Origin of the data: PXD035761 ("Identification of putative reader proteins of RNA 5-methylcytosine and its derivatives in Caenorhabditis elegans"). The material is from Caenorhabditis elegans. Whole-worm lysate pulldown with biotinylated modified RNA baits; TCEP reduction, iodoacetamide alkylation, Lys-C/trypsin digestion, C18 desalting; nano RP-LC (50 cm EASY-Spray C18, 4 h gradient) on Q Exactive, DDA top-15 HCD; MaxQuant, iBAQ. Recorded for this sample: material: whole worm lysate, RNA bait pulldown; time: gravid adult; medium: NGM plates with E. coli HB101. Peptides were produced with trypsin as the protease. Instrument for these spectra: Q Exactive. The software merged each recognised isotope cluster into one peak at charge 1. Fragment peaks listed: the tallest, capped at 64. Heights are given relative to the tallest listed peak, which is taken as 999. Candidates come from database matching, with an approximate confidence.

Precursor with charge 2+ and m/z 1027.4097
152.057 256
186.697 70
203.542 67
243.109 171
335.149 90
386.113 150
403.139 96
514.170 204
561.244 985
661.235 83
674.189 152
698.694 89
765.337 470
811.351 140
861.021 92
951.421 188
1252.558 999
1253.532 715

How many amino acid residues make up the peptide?
Residues: 16.

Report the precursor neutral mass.
The m/z less the proton mass (1.00728), all multiplied by 2, is 2052.805 Da.

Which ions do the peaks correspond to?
{"1252.558": "y10+", "561.244": "y4+", "765.337": "y6+", "514.170": "b4+", "951.421": "y7+", "243.109": "int NQ", "674.189": "b5+", "386.113": "b3+", "403.139": "int C(+57.02)NQ", "335.149": "y2+"}

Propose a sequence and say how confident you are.
(-17.03)-QC(+57.02)NQC(+57.02)QPGFWGFPEC(+57.02)R (high, 99%)

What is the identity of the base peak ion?
It is y10+ at m/z 1252.558: the last 10 residues (PGFWGFPECR), charge 1+.